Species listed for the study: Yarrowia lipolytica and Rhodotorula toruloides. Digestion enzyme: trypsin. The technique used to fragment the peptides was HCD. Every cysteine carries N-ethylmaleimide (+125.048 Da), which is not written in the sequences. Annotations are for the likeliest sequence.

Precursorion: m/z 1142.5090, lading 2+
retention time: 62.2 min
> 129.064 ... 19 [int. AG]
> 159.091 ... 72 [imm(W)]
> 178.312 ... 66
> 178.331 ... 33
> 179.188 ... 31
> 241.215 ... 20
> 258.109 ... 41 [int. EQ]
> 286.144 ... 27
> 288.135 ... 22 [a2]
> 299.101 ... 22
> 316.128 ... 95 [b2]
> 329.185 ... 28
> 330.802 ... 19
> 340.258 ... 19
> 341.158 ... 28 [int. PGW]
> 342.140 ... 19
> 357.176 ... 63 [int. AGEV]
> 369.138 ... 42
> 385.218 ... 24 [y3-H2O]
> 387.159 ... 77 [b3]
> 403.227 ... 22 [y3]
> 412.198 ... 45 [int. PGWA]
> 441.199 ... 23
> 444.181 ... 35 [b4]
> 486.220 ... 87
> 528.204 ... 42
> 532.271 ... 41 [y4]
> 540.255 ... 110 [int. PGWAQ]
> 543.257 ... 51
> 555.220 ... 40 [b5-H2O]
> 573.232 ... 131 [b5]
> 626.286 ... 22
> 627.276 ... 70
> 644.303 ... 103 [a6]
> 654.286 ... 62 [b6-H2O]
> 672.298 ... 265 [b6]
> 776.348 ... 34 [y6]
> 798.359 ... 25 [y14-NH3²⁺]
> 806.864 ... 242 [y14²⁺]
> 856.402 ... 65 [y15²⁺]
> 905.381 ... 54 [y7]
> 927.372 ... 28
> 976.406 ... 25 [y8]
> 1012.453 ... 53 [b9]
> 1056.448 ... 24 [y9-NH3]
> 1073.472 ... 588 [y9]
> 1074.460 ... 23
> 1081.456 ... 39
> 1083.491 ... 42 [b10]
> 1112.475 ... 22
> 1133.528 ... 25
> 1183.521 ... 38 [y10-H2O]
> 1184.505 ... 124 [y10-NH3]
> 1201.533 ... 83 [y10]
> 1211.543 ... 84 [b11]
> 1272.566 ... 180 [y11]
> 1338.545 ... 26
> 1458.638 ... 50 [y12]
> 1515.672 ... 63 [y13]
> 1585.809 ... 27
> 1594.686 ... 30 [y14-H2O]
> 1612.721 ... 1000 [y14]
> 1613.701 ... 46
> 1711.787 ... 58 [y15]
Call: WEAGEVPGWAQPAEEDEQQK [0.99]
Modified residues: none
Theoretical neutral mass: 2283.0080 Da
Precursor mass error: -2.0 ppm
Share of listed intensity explained: 83%
Bonds covered: 15 of 19
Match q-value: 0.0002
Protein: BY PROTMAP: gi|647398855|emb|CDR43090.1| RHTO0S07e08196g1_1 [Rhodosporidium toruloides] (FGENESH: predicted gene_7.271, A0A0K3CHQ9)